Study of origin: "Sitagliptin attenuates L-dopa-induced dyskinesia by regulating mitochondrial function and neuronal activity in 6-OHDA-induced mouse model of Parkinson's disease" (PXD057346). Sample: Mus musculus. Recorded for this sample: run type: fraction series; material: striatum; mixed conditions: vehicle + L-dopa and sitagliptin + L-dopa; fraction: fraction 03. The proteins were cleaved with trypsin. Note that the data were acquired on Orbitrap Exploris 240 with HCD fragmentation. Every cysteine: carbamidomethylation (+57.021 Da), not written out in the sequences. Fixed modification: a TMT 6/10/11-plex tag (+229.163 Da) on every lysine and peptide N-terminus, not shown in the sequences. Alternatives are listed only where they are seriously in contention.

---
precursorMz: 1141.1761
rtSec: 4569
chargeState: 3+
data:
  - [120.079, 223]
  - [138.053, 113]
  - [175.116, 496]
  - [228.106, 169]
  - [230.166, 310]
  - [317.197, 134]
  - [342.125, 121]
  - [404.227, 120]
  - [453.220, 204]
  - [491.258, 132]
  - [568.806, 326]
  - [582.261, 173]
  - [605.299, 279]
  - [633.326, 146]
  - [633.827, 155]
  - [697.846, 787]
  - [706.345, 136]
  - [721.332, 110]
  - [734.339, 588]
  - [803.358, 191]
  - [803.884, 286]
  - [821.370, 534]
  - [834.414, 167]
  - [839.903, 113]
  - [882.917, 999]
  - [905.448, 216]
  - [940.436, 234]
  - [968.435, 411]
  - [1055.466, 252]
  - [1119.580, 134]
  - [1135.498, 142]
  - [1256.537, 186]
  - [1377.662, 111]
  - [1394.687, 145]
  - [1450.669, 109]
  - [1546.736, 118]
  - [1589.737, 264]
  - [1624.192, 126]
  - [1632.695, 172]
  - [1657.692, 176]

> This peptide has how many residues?
Its length is 29 residues.

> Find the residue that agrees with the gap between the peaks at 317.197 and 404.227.
Taking the difference yields 87.030, in agreement with serine (S), residue mass 87.032.

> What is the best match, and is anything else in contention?
SSSNESFSSNQSADSAPDEETLALREFMR, very high, 99%

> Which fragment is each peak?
[(175.116, "y1"), (453.220, "y3"), (582.261, "y4"), (568.806, "y9++"), (633.326, "y10++"), (1394.687, "y11"), (697.846, "y11++"), (803.884, "y13++"), (882.917, "y15++"), (940.436, "y16++"), (317.197, "b1"), (404.227, "b2"), (491.258, "b3"), (605.299, "b4"), (734.339, "b5"), (821.370, "b6"), (968.435, "b7"), (1055.466, "b8"), (1256.537, "b10"), (1657.692, "b14"), (1624.192, "b28++"), (721.332, "y5-NH3"), (834.414, "y6-NH3"), (905.448, "y7-NH3"), (1119.580, "y9-NH3"), (1377.662, "y11-NH3"), (1589.737, "y13-NH3"), (803.358, "b6-H2O"), (706.345, "a5"), (1135.498, "p-NH3+++"), (342.125, "PDE internal"), (120.079, "immonium F"), (230.166, "whole tag"), (633.827, "y10++ iso1")]

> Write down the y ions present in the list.
y1, y3, y4, y9, y10, y11, y13, y15 and y16.

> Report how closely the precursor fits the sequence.
Against the calculated m/z of 1141.1932, the error is -15.0 ppm.

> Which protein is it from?
Uncharacterized protein KIAA0513 (Kiaa0513, Q8R0A7), residues 72 to 100 (shared; other genes: 1).